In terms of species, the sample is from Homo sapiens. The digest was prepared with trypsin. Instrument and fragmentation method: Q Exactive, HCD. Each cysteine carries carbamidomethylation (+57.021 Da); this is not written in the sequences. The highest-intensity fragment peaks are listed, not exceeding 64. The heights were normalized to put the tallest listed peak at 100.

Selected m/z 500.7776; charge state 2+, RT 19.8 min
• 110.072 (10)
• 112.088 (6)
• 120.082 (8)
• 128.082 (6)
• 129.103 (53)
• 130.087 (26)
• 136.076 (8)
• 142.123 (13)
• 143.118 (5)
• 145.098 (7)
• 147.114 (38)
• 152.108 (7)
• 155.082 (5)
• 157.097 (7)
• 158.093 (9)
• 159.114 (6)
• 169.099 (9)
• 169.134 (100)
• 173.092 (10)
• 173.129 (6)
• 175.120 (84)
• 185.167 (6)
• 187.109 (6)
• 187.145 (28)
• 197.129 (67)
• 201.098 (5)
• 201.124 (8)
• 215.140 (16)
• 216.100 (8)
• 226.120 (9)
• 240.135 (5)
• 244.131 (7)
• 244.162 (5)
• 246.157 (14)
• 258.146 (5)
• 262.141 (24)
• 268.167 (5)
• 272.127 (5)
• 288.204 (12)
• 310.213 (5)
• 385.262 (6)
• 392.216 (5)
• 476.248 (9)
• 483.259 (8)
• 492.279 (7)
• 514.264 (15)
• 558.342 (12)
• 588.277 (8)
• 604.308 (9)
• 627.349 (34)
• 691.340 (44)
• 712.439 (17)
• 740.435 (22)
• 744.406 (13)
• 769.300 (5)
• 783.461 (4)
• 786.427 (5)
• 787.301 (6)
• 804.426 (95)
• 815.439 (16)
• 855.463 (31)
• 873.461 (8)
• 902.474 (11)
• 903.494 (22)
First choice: PVLSQTEAR
Confidence: 0.99
Modifications: none; Molecular formula: C42H73N13O15; Monoisotopic mass: 999.5349 Da; Share of listed intensity explained: 45%; Bond coverage: 7 of 8; Source protein: Proteasome subunit beta type-4 (PSMB4, P28070); Residues: 203-211; Neutral mass: 999.541 Da; Specificity: one end was not made by the enzyme; Stretches of unproven order: T6-E7
Explained peaks:
ion	m/z
y1	175.12
y2	246.16
y4	476.25
y5	604.31
y6	691.34
y7	804.43
y8	903.49
b2	197.13
b3	310.21
y1-NH3	158.09
a2	169.13
internal-LS-CO	173.13
internal-LS	201.12
internal-SQ	216.10
immonium R-NH3	112.09